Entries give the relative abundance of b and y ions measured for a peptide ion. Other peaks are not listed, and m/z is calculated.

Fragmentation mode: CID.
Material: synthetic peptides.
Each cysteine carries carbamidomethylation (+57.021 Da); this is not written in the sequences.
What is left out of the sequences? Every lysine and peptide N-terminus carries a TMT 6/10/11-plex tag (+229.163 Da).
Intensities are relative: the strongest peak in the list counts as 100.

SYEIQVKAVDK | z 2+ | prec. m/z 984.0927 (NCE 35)
m/z 376.276: 100 <y1>
m/z 480.266: 12 <b2>
m/z 491.303: 6 <y2>
m/z 509.837: 1 <y5++>
m/z 559.371: 11 <y6++>
m/z 590.371: 14 <y3>
m/z 609.308: 30 <b3>
m/z 623.400: 2 <y7++>
m/z 653.892: 20 <b7++>
m/z 661.408: 21 <y4>
m/z 679.942: 18 <y8++>
m/z 689.411: 3 <b8++>
m/z 722.392: 12 <b4>
m/z 738.945: 16 <b9++>
m/z 796.458: 62 <b10++>
m/z 825.995: 10 <y10++>
m/z 850.451: 29 <b5>
m/z 949.519: 11 <b6>
m/z 1018.666: 22 <y5>
m/z 1117.734: 8 <y6>
m/z 1245.793: 14 <y7>
m/z 1306.777: 12 <b7>
m/z 1358.877: 20 <y8>
m/z 1377.814: 13 <b8>
m/z 1476.883: 20 <b9>
m/z 1487.920: 9 <y9>
m/z 1591.910: 88 <b10>

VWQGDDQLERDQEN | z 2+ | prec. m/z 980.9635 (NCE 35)
m/z 329.239: 14 <b1>
m/z 515.318: 11 <b2>
m/z 516.241: 2 <y8++>
m/z 643.377: 14 <b3>
m/z 661.290: 14 <y5>
m/z 700.398: 5 <b4>
m/z 728.873: 13 <b10++>
m/z 786.386: 100 <b11++>
m/z 790.333: 5 <y6>
m/z 815.425: 73 <b5>
m/z 816.848: 15 <y13++>
m/z 850.416: 12 <b12++>
m/z 903.417: 5 <y7>
m/z 914.937: 48 <b13++>
m/z 930.452: 86 <b6>
m/z 1031.475: 32 <y8>
m/z 1058.510: 10 <b7>
m/z 1146.502: 41 <y9>
m/z 1171.594: 10 <b8>
m/z 1261.529: 2 <y10>
m/z 1300.637: 22 <b9>
m/z 1318.551: 13 <y11>
m/z 1446.609: 3 <y12>
m/z 1571.765: 5 <b11>
m/z 1632.688: 22 <y13>

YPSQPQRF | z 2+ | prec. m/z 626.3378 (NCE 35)
m/z 322.187: 1 <y2>
m/z 393.234: 42 <b1>
m/z 490.286: 1 <b2>
m/z 543.798: 22 <b7++>
m/z 547.299: 10 <y4>
m/z 577.318: 6 <b3>
m/z 675.357: 3 <y5>
m/z 705.377: 32 <b4>
m/z 762.389: 3 <y6>
m/z 859.442: 100 <y7>
m/z 930.488: 6 <b6>

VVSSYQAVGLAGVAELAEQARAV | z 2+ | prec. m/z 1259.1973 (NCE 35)
m/z 416.262: 2 <y4>
m/z 428.307: 10 <b2>
m/z 515.339: 9 <b3>
m/z 544.320: 9 <y5>
m/z 602.371: 13 <b4>
m/z 673.363: 7 <y6>
m/z 744.400: 12 <y7>
m/z 765.434: 16 <b5>
m/z 857.484: 24 <y8>
m/z 893.493: 52 <b6>
m/z 958.515: 1 <y19++>
m/z 964.530: 70 <b7>
m/z 986.527: 11 <y9>
m/z 1045.547: 2 <y21++>
m/z 1057.564: 35 <y10>
m/z 1063.599: 73 <b8>
m/z 1120.620: 36 <b9>
m/z 1156.632: 12 <y11>
m/z 1165.139: 26 <b21++>
m/z 1200.658: 10 <b22++>
m/z 1213.654: 46 <y12>
m/z 1233.704: 26 <b10>
m/z 1284.691: 40 <y13>
m/z 1304.741: 28 <b11>
m/z 1361.763: 11 <b12>
m/z 1397.775: 14 <y14>
m/z 1454.796: 100 <y15>
m/z 1460.831: 16 <b13>
m/z 1531.868: 6 <b14>
m/z 1553.865: 27 <y16>
m/z 1624.902: 31 <y17>
m/z 1660.911: 10 <b15>
m/z 1752.960: 15 <y18>
m/z 1773.995: 5 <b16>
m/z 1845.032: 4 <b17>
m/z 1916.024: 10 <y19>
m/z 1974.074: 6 <b18>

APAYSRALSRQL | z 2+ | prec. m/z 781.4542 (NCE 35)
m/z 301.207: 26 <b1>
m/z 398.260: 1 <b2>
m/z 416.262: 3 <y3>
m/z 438.250: 1 <b6++>
m/z 465.778: 3 <y8++>
m/z 469.297: 5 <b3>
m/z 503.294: 3 <y4>
m/z 530.311: 1 <b8++>
m/z 573.827: 4 <b9++>
m/z 582.828: 2 <y10++>
m/z 616.378: 6 <y5>
m/z 631.354: 43 <y11++>
m/z 632.361: 10 <b4>
m/z 651.878: 53 <b10++>
m/z 687.415: 14 <y6>
m/z 715.907: 100 <b11++>
m/z 719.393: 4 <b5>
m/z 843.516: 2 <y7>
m/z 875.494: 8 <b6>
m/z 930.548: 4 <y8>
m/z 946.531: 2 <b7>
m/z 1059.615: 4 <b8>
m/z 1093.611: 2 <y9>
m/z 1146.647: 3 <b9>
m/z 1164.648: 2 <y10>
m/z 1261.701: 15 <y11>

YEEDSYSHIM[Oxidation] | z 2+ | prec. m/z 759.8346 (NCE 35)
m/z 279.137: 9 <y2>
m/z 393.234: 2 <b1>
m/z 416.196: 8 <y3>
m/z 503.228: 7 <y4>
m/z 522.276: 5 <b2>
m/z 620.770: 100 <b8++>
m/z 651.319: 6 <b3>
m/z 666.292: 2 <y5>
m/z 677.312: 83 <b9++>
m/z 753.324: 6 <y6>
m/z 766.346: 28 <b4>
m/z 853.378: 7 <b5>
m/z 868.351: 3 <y7>
m/z 997.393: 3 <y8>
m/z 1016.441: 23 <b6>
m/z 1103.473: 52 <b7>
m/z 1126.436: 2 <y9>
m/z 1240.532: 16 <b8>

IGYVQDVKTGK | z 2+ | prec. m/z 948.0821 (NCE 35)
m/z 343.254: 9 <b1>
m/z 376.276: 4 <y1>
m/z 400.276: 9 <b2>
m/z 433.297: 8 <y2>
m/z 495.839: 23 <y5++>
m/z 534.345: 15 <y3>
m/z 553.353: 3 <y6++>
m/z 563.339: 27 <b3>
m/z 617.382: 3 <y7++>
m/z 662.407: 20 <b4>
m/z 666.916: 5 <y8++>
m/z 681.413: 8 <b8++>
m/z 731.937: 3 <b9++>
m/z 748.448: 3 <y9++>
m/z 760.448: 4 <b10++>
m/z 776.959: 28 <y10++>
m/z 790.466: 17 <b5>
m/z 891.603: 27 <y4>
m/z 905.493: 100 <b6>
m/z 990.671: 91 <y5>
m/z 1004.561: 14 <b7>
m/z 1105.698: 20 <y6>
m/z 1233.757: 25 <y7>
m/z 1332.825: 17 <y8>
m/z 1361.819: 14 <b8>
m/z 1462.867: 5 <b9>
m/z 1495.888: 5 <y9>
m/z 1519.888: 3 <b10>
m/z 1552.910: 25 <y10>

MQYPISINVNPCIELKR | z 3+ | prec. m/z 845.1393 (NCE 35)
m/z 323.234: 5 <y3++>
m/z 361.211: 15 <b1>
m/z 387.755: 2 <y4++>
m/z 444.297: 1 <y5++>
m/z 489.269: 36 <b2>
m/z 524.313: 2 <y6++>
m/z 532.377: 4 <y2>
m/z 572.839: 44 <y7++>
m/z 629.861: 21 <y8++>
m/z 645.461: 7 <y3>
m/z 652.333: 63 <b3>
m/z 679.395: 10 <y9++>
m/z 736.416: 22 <y10++>
m/z 749.385: 3 <b4>
m/z 774.503: 9 <y4>
m/z 792.958: 9 <y11++>
m/z 836.474: 8 <y12++>
m/z 862.469: 22 <b5>
m/z 887.588: 5 <y5>
m/z 893.016: 6 <y13++>
m/z 941.543: 100 <y14++>
m/z 949.501: 21 <b6>
m/z 1023.074: 33 <y15++>
m/z 1047.618: 5 <y6>
m/z 1062.586: 11 <b7>
m/z 1087.104: 22 <y16++>
m/z 1144.671: 60 <y7>
m/z 1176.628: 15 <b8>
m/z 1180.150: 34 <b16++>
m/z 1258.714: 27 <y8>
m/z 1275.697: 11 <b9>
m/z 1357.782: 6 <y9>
m/z 1389.740: 15 <b10>
m/z 1471.825: 10 <y10>
m/z 1671.941: 1 <y12>
m/z 1882.078: 2 <y14>
m/z 1888.950: 2 <b14>